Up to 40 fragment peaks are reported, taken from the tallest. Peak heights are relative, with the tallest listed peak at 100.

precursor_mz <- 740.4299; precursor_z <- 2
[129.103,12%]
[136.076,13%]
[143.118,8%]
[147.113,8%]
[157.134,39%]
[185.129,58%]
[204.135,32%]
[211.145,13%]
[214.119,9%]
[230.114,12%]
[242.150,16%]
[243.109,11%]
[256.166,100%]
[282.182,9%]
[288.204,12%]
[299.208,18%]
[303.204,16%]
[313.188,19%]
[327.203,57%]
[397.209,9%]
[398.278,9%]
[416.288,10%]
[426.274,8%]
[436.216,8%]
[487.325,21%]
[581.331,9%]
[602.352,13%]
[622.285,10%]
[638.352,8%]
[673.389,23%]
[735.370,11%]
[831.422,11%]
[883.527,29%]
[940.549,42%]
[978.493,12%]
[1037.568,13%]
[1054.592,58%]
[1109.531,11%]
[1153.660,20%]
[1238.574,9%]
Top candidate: ALAAVNGPIADALVGK, almost certain
Modified residues: none
Molecular formula: C66H114N18O20
Mass error: -0.3 ppm
Matched intensity: 81%
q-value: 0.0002
Taxon: Vibrio cholerae
Order taken from the database: A1-L2, P8-I9
Annotated peaks: 129.103: y1-H2O | 147.113: y1 | 157.134: a2 | 185.129: b2 | 204.135: y2 | 211.145: int(PI) | 214.119: int(VN) | 242.150: int(AAV) | 256.166: b3 | 282.182: int(PIA) | 299.208: a4 | 303.204: y3 | 327.203: b4 | 397.209: int(PIAD) | 398.278: y4-H2O | 416.288: y4 | 426.274: b5 | 487.325: y5 | 581.331: int(PIADAL) | 602.352: y6 | 673.389: y7 | 883.527: y9 | 940.549: y10 | 1037.568: y11-NH3 | 1054.592: y11 | 1153.660: y12

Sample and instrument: The sample was taken from Vibrio cholerae O1 biovar El Tor str. N16961. Sample conditions: strain: N16961; material: membrane fraction; fraction: gel band 10. The peptides come from proteins digested with trypsin. Data were collected on Orbitrap Fusion Lumos.